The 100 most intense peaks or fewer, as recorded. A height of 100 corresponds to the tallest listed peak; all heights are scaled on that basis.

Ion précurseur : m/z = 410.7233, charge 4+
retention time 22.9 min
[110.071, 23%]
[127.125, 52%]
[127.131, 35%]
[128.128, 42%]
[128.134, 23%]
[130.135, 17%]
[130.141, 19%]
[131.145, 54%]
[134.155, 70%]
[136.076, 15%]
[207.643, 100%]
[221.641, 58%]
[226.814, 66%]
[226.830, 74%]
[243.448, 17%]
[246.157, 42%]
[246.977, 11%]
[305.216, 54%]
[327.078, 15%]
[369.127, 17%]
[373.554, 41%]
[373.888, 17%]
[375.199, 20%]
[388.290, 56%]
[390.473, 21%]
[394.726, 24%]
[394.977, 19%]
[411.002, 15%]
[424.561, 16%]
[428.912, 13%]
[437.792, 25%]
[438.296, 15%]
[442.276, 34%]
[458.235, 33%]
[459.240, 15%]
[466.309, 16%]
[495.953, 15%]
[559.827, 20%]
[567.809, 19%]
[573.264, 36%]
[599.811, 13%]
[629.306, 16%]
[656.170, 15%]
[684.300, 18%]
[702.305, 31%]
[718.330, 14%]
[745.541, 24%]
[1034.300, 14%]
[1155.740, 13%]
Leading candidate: (+304.21)-HK(+304.21)EDM(+15.99)EAR
P(correct): 0.98
Could also be: none close
PTMs: a TMTpro tag on the N-terminus, a TMTpro tag on K2 and oxidation on M5
Precursor error: -0.2 ppm
Intensity explained: 59%
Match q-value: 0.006
Measured neutral mass: 1638.864 Da
Peak annotations:
110.07	imm. H
127.13	reporter ion
127.13	reporter ion
128.13	reporter ion
128.13	reporter ion
130.14	reporter ion
130.14	reporter ion
131.15	reporter ion
134.16	reporter ion
221.64	b1 2+
246.16	y2
305.22	whole tag
373.55	b4 3+
373.89	b4 3+ M+1
375.20	y3
394.73	p-CH4SO 4+
394.98	p-CH4SO 4+ M+1
437.79	b2 2+
438.30	b2 2+ M+1
442.28	b1
458.24	y4-CH4SO
459.24	y4-CH4SO M+1
559.83	b4 2+
567.81	y7-CH4SO 2+
573.26	y5-CH4SO
599.81	y7 2+
702.31	y6-CH4SO

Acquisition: Proteolysis was carried out with trypsin. Recorded on Orbitrap Fusion Lumos.